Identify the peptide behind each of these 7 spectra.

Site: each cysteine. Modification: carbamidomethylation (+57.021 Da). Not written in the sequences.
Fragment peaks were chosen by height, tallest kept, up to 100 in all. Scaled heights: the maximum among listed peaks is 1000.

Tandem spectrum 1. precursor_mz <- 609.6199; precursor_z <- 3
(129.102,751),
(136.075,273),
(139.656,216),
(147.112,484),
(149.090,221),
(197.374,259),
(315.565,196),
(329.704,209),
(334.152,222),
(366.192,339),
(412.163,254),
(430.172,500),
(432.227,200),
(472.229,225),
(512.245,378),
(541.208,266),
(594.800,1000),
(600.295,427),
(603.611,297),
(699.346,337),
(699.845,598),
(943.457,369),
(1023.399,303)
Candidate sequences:
1. EYHPDKNPDHGDKFK, probability 0.90
Formula: C81H115N23O26; From protein: DNaJ domain (Prokaryotic heat shock protein) (dnj-19, O16303); Species: Caenorhabditis elegans
Assignments: y(1)-H2O+ (129.102), immonium Y (136.075), y(1)+ (147.112), y(6)++ (366.192), b(3)-H2O+ (412.163), b(3)+ (430.172), y(8)++ (472.229), y(13)+++ (512.245), parent-H2O+++ (603.611), y(12)++ (699.346), y(8)+ (943.457)

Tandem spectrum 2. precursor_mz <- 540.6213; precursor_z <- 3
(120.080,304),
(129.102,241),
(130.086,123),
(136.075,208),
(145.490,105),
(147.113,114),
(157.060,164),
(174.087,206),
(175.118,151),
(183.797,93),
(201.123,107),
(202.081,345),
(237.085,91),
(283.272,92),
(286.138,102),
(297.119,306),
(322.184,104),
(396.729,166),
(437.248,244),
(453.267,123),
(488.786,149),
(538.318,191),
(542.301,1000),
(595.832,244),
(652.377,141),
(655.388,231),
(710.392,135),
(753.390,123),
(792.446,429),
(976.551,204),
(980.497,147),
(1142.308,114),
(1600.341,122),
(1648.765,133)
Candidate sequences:
1. NSDLDVAIHIPQAAR, probability 0.99
Formula: C69H114N22O23
Assignments: a(2)+ (174.087), y(1)+ (175.118), b(2)+ (202.081), int(DVA) (286.138), int(AIH) (322.184), y(7)++ (396.729), y(8)++ (453.267), y(9)++ (488.786), y(10)++ (538.318), y(5)+ (542.301), y(11)++ (595.832), y(12)++ (652.377), y(6)+ (655.388), y(7)+ (792.446), y(9)+ (976.551)

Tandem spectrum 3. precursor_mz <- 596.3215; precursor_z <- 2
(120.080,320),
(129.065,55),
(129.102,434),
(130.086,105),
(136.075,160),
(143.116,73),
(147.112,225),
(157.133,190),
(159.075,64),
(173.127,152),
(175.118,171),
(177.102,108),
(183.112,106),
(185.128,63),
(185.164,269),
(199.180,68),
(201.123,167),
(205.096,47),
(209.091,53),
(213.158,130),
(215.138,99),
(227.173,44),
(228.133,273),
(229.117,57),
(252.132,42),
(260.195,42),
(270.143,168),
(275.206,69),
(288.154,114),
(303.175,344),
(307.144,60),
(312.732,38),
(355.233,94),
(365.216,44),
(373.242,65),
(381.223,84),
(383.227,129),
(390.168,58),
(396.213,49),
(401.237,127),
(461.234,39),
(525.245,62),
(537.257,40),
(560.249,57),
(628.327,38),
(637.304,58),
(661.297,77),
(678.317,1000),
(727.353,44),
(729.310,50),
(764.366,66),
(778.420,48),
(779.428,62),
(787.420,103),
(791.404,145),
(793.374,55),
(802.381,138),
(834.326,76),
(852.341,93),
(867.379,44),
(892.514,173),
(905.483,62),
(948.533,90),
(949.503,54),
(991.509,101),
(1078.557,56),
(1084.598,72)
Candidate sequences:
1. LSSLIPYDQR, probability 0.99
Formula: C53H86N14O17; From protein: PHD-type domain-containing protein (athp-1, Q18605); Species: Caenorhabditis elegans
Assignments: immonium Y (136.075), a(2)+ (173.127), y(1)+ (175.118), b(2)-H2O+ (183.112), b(2)+ (201.123), b(3)-H2O+ (270.143), b(3)+ (288.154), y(2)+ (303.175), a(4)+ (373.242), b(4)-H2O+ (383.227), b(4)+ (401.237), y(5)-NH3+ (661.297), y(5)+ (678.317), y(6)+ (791.404), y(8)+ (991.509), y(9)+ (1078.557)

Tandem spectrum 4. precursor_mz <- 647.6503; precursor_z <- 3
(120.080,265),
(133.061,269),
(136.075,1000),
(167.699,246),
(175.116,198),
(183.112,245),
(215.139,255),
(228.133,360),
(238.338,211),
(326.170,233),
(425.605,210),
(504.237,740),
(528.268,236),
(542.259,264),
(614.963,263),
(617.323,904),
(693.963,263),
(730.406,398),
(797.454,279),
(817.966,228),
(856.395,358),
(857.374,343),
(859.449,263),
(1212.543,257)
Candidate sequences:
1. YGNLGHVDPEELLDVDR, probability 0.90
Formula: C84H129N23O30; From protein: TIP41-like protein (C02C2.6, P34274); Species: Caenorhabditis elegans
Assignments: immonium Y (136.075), y(1)+ (175.116), int(NL) (228.133), y(4)+ (504.237), y(5)+ (617.323), y(6)+ (730.406), b(8)+ (856.395), y(7)+ (859.449)

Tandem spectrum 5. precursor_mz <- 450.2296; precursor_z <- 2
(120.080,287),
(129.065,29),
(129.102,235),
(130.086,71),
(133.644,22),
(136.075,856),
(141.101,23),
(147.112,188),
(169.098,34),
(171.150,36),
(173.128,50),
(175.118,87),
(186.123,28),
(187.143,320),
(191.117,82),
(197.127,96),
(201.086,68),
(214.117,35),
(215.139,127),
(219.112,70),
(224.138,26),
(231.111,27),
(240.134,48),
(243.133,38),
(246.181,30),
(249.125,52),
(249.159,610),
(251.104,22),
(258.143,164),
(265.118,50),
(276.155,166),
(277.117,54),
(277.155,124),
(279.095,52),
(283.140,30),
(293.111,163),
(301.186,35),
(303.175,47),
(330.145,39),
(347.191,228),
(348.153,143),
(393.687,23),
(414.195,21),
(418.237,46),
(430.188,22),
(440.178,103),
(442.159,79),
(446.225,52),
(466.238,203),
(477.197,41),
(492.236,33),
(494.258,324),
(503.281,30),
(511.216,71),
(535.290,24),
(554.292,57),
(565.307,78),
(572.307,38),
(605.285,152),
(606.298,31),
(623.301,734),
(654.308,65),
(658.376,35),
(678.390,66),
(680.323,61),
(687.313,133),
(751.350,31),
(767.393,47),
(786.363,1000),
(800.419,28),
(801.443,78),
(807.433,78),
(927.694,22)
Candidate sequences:
1. IYEFAEK, probability 0.99
Formula: C43H62N8O13; From protein: ANK_REP_REGION domain-containing protein (CELE_F22G12.4, O45398); Species: Caenorhabditis elegans
Assignments: immonium F (120.080), y(1)-H2O+ (129.102), y(1)-NH3+ (130.086), immonium Y (136.075), y(1)+ (147.112), int(FA-CO) (191.117), int(AE) (201.086), int(FA) (219.112), a(2)+ (249.159), y(2)-H2O+ (258.143), int(YE-CO) (265.118), y(2)+ (276.155), int(EF) (277.117), b(2)+ (277.155), int(YE) (293.111), int(EFA-H2O) (330.145), y(3)+ (347.191), int(EFA) (348.153), y(6)++ (393.687), int(YEF) (440.178), int(EFAE) (477.197), y(4)+ (494.258), int(YEFA) (511.216), y(5)-H2O+ (605.285), y(5)+ (623.301), y(6)+ (786.363)

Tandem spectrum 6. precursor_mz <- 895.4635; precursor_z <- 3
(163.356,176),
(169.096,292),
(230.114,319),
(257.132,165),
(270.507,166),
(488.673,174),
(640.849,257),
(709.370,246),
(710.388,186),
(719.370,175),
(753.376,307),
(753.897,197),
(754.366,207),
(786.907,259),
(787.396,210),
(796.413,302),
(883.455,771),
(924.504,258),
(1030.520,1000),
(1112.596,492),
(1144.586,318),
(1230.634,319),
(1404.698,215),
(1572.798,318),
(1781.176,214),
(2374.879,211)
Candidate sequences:
1. TQDQKPIISTPASSSIFSSGSLFGTK, probability 0.90
Formula: C118H190N30O41; From protein: Nuclear pore complex protein 14 (npp-14, Q17602); Species: Caenorhabditis elegans
Assignments: int(PA) (169.096), b(2)+ (230.114), b(12)++ (640.849), b(14)-NH3++ (719.370), y(16)++ (786.907), y(8)+ (796.413), y(9)+ (883.455), b(8)+ (924.504), y(10)+ (1030.520), b(10)+ (1112.596), y(12)+ (1230.634), y(14)+ (1404.698), y(16)+ (1572.798)

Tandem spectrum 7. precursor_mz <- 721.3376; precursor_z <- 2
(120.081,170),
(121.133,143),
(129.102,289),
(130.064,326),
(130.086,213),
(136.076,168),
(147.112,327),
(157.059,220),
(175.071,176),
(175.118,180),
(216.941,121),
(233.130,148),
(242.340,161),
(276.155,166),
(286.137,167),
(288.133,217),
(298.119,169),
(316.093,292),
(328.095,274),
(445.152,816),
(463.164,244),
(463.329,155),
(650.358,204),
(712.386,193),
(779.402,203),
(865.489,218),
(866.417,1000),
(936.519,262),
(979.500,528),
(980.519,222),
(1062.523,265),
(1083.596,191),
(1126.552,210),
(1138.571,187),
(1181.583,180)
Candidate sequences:
1. EWM[Oxidation]ISENLFEK, probability 0.99
Formula: C65H96N14O21S; From protein: Serine/threonine-protein phosphatase 6 regulatory subunit (saps-1, B2D6K9); Species: Caenorhabditis elegans
Assignments: immonium F (120.081), y(1)-H2O+ (129.102), y(1)-NH3+ (130.086), y(1)+ (147.112), y(2)+ (276.155), a(2)+ (288.133), b(2)-H2O+ (298.119), b(3)-H2O+ (445.152), b(3)+ (463.164), y(5)+ (650.358), y(6)+ (779.402), y(7)+ (866.417), y(8)+ (979.500), y(9)+ (1126.552)

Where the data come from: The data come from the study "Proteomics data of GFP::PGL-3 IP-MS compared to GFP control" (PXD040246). Organism of origin: Caenorhabditis elegans. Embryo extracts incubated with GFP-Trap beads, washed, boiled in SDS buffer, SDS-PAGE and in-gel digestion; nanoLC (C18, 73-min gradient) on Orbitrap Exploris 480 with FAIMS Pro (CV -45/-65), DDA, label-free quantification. The sample: material: embryos; treatment: heat stress (26 °C); extract: GFP-Trap immunoprecipitation. Proteins were proteolysed with trypsin. Instrument and fragmentation method: Orbitrap Exploris 480, HCD.